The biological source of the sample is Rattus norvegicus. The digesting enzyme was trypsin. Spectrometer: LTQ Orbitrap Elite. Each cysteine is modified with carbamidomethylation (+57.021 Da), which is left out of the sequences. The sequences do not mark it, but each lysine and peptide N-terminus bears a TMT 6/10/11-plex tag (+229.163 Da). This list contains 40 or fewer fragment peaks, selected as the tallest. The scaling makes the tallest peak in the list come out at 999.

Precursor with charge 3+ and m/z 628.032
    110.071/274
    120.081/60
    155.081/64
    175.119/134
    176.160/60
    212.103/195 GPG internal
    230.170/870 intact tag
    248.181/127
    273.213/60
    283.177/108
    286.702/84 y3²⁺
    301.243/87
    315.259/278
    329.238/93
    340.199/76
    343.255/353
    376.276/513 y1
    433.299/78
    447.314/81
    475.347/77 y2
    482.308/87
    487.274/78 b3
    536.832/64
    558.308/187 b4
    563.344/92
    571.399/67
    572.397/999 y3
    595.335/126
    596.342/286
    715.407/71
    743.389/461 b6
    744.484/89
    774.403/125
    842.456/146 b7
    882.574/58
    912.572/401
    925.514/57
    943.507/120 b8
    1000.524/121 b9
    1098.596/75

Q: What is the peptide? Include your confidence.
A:
  GAEAANVTGPGGVPVK (prob. 99%)

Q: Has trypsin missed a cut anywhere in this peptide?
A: Missed cleavages: none.

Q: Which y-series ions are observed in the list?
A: y1, y2 and y3.

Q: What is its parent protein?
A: Y box binding protein 2 (Ybx2, D4A3P0), residues 155 to 170.